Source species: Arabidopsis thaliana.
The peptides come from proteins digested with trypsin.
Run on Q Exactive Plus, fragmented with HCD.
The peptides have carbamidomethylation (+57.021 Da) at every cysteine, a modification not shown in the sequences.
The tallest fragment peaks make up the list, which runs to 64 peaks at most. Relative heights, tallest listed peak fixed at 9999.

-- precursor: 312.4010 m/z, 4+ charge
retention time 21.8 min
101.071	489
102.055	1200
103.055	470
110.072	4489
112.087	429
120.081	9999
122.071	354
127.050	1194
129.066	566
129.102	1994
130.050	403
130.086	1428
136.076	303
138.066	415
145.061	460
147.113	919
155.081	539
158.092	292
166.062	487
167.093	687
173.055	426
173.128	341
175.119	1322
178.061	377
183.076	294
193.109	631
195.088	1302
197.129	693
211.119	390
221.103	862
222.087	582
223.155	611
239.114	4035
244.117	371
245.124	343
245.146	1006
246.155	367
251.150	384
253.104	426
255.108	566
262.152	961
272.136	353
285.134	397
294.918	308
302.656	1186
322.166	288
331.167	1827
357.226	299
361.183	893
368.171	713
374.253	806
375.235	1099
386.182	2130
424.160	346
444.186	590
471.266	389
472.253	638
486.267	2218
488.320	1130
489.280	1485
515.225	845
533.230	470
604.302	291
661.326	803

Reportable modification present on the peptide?
No modifications to list.

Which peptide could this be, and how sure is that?
1. THFEAGDDRAK, probability 99%

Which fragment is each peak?
101.071 [internal AG-CO] | 102.055 [imm E] | 110.072 [imm H] | 112.087 [imm R-NH3] | 120.081 [imm F] | 129.066 [internal AG] | 129.102 [y1-H2O] | 130.086 [y1-NH3] | 145.061 [internal GD-CO] | 147.113 [y1] | 173.055 [internal GD] | 211.119 [a2] | 221.103 [b2-H2O] | 239.114 [b2] | 245.146 [y4++] | 272.136 [internal DR] | 285.134 [internal HF] | 302.656 [y5++] | 322.166 [y6-H2O++] | 331.167 [y6++] | 357.226 [y3-NH3] | 368.171 [b3-H2O] | 374.253 [y3] | 386.182 [b3] | 444.186 [internal GDDR] | 471.266 [y4-H2O] | 472.253 [y4-NH3] | 489.280 [y4] | 515.225 [b4] | 604.302 [y5] | 661.326 [y6]

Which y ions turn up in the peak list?
y1, y3, y4, y5 and y6.

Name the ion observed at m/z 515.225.
The ion b4 accounts for m/z 515.225: the first 4 residues (THFE), charge 1+.

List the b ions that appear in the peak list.
b2, b3 and b4.

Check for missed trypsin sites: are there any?
Missed cleavages: 1; C-terminal to R9.